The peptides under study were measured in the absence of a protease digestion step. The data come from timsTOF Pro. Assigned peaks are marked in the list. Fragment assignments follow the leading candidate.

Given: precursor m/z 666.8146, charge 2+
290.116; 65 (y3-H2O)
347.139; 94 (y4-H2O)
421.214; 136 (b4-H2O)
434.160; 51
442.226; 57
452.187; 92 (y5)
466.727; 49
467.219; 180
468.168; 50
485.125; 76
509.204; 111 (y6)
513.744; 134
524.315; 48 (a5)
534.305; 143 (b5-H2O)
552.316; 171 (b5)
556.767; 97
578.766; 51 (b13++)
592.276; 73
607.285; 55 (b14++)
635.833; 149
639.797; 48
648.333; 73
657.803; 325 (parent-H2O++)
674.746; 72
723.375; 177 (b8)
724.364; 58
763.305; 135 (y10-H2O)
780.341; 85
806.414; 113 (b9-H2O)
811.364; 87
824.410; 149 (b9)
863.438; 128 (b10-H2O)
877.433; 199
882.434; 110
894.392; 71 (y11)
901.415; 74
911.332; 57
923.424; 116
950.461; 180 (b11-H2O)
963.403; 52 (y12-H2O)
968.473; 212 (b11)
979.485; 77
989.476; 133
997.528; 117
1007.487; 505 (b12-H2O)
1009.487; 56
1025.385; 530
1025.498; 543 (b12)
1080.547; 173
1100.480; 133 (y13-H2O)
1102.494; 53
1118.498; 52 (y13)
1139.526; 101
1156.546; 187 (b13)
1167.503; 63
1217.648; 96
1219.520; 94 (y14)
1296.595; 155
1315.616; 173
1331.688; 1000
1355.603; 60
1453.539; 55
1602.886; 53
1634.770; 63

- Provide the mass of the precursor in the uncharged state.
  1331.615 Da = 2 × (m/z − 1.00728).

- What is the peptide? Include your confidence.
  LTHSLGGGTGSGMGT
Probability correct: 99%
Next best: -